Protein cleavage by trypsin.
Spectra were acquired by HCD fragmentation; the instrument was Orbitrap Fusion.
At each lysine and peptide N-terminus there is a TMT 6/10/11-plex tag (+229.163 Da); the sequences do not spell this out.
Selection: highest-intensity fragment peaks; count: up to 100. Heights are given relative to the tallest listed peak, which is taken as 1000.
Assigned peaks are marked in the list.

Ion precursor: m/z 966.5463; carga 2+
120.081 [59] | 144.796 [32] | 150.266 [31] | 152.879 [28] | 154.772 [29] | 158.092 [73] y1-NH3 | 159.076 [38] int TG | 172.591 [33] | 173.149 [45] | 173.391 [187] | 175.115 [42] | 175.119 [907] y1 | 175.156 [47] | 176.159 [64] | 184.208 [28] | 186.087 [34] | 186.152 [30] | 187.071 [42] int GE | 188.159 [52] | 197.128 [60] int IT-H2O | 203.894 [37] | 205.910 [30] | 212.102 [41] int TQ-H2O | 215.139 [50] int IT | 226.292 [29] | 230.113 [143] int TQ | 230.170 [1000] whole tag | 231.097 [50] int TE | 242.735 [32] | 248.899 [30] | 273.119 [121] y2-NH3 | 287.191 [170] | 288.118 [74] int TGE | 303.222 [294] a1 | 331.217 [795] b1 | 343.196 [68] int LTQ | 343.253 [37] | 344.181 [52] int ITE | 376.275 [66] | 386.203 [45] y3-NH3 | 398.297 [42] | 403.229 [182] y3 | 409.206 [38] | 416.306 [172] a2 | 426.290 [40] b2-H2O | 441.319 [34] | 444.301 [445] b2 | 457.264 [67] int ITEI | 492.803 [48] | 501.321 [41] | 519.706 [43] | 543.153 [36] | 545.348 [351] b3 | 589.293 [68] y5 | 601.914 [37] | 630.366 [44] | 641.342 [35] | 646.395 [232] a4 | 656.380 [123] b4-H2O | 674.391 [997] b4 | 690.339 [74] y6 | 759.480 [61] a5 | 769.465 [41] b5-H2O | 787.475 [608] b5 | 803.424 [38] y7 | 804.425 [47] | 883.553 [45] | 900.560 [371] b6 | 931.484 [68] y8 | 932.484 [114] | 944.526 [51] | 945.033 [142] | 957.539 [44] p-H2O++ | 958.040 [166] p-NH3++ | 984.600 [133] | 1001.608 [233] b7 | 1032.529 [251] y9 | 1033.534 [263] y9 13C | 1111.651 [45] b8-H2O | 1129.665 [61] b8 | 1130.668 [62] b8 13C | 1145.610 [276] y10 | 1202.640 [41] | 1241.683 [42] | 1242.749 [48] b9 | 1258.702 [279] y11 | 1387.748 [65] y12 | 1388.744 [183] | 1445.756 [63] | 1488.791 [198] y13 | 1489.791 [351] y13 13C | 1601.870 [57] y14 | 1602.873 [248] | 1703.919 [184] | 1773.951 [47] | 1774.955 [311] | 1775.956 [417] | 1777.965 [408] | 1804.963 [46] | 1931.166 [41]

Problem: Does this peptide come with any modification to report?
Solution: No, none.

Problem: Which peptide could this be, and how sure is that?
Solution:
1. TITEILTQLTGEIDR | confident, 99%